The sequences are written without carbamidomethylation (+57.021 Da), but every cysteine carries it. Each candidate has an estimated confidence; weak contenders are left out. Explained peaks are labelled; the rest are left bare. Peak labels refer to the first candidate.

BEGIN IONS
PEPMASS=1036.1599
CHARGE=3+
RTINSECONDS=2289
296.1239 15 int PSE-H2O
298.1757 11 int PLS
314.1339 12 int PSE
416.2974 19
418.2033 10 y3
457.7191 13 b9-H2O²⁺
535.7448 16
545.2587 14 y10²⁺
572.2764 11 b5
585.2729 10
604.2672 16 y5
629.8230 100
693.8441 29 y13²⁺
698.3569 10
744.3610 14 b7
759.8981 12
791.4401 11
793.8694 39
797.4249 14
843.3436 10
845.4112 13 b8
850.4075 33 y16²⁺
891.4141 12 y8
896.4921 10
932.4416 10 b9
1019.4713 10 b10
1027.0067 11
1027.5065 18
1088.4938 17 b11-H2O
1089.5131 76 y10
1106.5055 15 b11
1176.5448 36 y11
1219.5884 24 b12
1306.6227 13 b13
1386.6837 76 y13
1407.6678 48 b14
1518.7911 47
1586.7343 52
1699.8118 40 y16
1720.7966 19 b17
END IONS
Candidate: RNSVDTATSSSLSTPSEPLSPTSSLGEERN
Confidence in the match: high, 99%
Calculated monoisotopic mass: 3105.4698 Da
Error: -3.8 ppm
Share of listed intensity explained: 61%
Protein match: Glycogen [starch] synthase, muscle (GYS1, P13807)
Residues: 708-737
Residues whose order the peaks leave open: R1-D5, T6-A7, P15-E17, P18-L19, P21-T22, S23-L25, G26-E27, E28-N30

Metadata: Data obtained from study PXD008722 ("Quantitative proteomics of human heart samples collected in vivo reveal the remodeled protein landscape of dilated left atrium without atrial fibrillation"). Sample: Homo sapiens. The sample: material: right atrium biopsy; clinical group: mitral valve regurgitation; fraction: 2. The sample was digested using trypsin. The measurements used Q Exactive as the mass spectrometer and HCD for fragmentation.